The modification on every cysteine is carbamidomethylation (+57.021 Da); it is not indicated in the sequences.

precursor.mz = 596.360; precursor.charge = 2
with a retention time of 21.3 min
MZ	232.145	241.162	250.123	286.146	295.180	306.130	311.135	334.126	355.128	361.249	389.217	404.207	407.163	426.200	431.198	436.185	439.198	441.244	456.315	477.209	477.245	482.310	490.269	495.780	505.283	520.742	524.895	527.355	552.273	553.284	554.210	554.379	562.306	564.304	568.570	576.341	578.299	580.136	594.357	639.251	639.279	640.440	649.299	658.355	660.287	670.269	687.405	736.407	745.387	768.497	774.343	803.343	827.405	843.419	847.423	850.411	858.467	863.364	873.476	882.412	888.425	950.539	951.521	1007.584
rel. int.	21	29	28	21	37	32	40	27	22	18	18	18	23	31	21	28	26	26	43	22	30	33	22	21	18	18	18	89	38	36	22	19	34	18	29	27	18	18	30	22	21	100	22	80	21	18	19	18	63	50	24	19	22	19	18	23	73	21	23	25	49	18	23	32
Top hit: LAQE[-18.0106]QIAPLVK
Reliability: 75%
Alternative assignments: other - 25%
Assignments:
m/z 295.180: b3-H2O
m/z 311.135: int. AQE[-18.0106]
m/z 456.315: y4
m/z 495.780: y9-NH3²⁺
m/z 527.355: y5
m/z 552.273: b5
m/z 640.440: y6
m/z 736.407: b7
m/z 768.497: y7
m/z 1007.584: y9

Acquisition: Digestion enzyme: trypsin. The data come from timsTOF Pro.